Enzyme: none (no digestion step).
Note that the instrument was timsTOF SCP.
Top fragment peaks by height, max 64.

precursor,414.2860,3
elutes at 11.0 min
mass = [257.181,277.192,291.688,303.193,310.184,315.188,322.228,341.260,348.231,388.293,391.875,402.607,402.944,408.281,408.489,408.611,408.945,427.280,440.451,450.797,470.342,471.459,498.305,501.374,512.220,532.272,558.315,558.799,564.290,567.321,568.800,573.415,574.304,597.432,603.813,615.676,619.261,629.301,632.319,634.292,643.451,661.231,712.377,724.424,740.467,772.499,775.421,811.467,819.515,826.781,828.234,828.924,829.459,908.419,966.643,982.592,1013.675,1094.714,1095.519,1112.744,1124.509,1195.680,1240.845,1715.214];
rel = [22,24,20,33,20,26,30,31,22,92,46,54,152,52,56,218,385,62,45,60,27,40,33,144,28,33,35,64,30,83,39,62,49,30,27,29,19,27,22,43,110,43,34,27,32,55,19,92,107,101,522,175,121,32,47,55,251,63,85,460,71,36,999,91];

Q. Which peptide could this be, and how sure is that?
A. KVIKEAAILKK (99%)

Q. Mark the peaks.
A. 388.293: y3; 501.374: y4; 643.451: y6; 322.228: y6^2+; 772.499: y7; 450.797: y8^2+; 1013.675: y9; 1112.744: y10; 341.260: b3; 740.467: b7; 427.280: b8^2+; 966.643: b9; 1094.714: b10; 408.281: parent-18^3+; 408.611: parent-17^3+; 1240.845: parent